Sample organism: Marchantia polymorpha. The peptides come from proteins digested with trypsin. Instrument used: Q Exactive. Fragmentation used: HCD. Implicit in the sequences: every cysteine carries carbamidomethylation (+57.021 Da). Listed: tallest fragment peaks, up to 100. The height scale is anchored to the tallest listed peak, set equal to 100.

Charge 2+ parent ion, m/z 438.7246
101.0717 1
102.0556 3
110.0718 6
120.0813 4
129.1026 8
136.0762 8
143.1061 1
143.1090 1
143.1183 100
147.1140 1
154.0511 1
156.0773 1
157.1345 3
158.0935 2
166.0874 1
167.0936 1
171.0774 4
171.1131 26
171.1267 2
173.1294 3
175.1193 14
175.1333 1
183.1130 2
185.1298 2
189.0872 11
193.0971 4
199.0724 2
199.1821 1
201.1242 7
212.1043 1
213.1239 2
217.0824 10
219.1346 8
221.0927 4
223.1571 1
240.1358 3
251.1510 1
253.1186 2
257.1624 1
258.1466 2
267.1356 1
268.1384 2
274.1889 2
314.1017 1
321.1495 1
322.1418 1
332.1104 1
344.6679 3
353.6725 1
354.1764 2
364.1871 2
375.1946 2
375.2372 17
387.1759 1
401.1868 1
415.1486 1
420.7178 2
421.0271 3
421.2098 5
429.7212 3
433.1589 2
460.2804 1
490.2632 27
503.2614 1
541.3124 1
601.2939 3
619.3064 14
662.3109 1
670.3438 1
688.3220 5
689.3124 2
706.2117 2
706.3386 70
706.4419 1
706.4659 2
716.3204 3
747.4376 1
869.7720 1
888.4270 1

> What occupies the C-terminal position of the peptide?
Arginine [R].

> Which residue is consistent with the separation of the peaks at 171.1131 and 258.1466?
With a residue mass of 87.0320, serine (S) matches the gap of 87.0335.

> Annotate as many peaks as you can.
175.1193 y1 +R | 274.1889 y2 +V | 375.2372 y3 +T | 490.2632 y4 +D | 619.3064 y5 +E | 706.3386 y6 +S | 353.6725 y6++ | 171.1131 b2 +GL | 258.1466 b3 +S | 158.0935 y1-NH3 | 257.1624 y2-NH3 | 601.2939 y5-H2O | 688.3220 y6-H2O | 689.3124 y6-NH3 | 344.6679 y6-H2O++ | 240.1358 b3-H2O | 143.1183 a2 | 429.7212 prec-H2O++ | 173.1294 internal LS-CO | 183.1130 internal LS-H2O | 189.0872 internal SE-CO | 199.0724 internal SE-H2O | 201.1242 internal LS | 217.0824 internal SE | 314.1017 internal SED-H2O | 332.1104 internal SED | 433.1589 internal SEDT | 102.0556 E immonium

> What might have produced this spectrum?
GLSEDTVR (confidence 0.99)